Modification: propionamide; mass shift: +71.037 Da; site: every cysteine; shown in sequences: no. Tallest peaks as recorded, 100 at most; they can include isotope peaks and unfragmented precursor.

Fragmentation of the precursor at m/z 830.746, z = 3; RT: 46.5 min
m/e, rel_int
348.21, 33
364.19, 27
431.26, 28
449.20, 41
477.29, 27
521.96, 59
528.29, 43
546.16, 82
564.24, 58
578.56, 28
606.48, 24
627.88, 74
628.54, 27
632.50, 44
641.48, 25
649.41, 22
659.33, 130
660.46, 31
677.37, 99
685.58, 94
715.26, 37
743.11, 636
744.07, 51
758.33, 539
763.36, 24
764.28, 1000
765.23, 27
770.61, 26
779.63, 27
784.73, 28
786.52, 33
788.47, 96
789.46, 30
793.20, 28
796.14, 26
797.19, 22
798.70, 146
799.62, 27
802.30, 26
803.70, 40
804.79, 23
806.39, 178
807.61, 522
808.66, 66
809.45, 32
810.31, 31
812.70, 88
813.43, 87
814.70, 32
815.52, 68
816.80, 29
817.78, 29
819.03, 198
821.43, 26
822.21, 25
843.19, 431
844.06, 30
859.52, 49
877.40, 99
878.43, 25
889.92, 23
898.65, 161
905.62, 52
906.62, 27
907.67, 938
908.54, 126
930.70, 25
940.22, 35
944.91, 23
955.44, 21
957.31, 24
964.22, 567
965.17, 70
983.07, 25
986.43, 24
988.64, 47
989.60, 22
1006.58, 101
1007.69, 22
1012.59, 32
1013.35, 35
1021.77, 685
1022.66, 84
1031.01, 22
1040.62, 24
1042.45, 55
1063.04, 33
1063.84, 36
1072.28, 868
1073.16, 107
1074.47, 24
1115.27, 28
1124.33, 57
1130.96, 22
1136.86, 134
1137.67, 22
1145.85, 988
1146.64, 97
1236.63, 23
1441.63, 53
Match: SLFTDLEAEN(+0.98)DVLHCVAFAVPK (fairly confident, 95%)
Modified residues: deamidation on N10
Bond coverage: 13 of 21
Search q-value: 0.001
Annotation: b3 (348.21); b4-H2O (431.26); b4 (449.20); b5-H2O (546.16); b5 (564.24); y11++ (627.88); y6 (632.50); b6-H2O or b12-H2O++ (659.33); b6 (677.37); y12++ (685.58); y13++ (743.11); y20+++ (764.28); b7-H2O (788.47); b7-H2O iso1 (789.46); y14-H2O++ or y14-NH3++ (798.70); b7 (806.39); y14++ (807.61); y15++ (843.19); b8 (877.40); b8 iso1 (878.43); y16-H2O++ (898.65); y8 (905.62); y8 iso1 (906.62); y16++ (907.67); y17++ (964.22); b9 (1006.58); b9 iso1 (1007.69); y18++ (1021.77); y9 (1042.45); y19++ (1072.28); y20-H2O++ or y20-NH3++ (1136.86); y20++ (1145.85); b11 (1236.63)

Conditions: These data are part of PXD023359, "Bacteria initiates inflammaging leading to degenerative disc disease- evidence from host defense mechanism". Source species: Homo sapiens. The study asks whether bacteria trigger innate immune stimulation and inflammaging that lead to degenerative disc disease. It compares the proteomes of nucleus pulposus tissue from normal discs of brain-dead organ donors with herniated discs from microdiscectomy and degenerated discs from spinal fusion. Pulverised disc tissue was extracted with RIPA then 2% SDS buffer, precipitated, separated by SDS-PAGE and cut into gel bands, digested in-gel with trypsin, cleaned on C18, and analysed by LC-MS/MS on an LTQ Orbitrap Velos. Conditions of this sample: clinical group: degenerated disc. Enzymatic digestion was performed using trypsin. Spectra from LTQ Orbitrap Velos, fragmentation method CID. Fragment masses are of low resolution, good to about 0.5 m/z.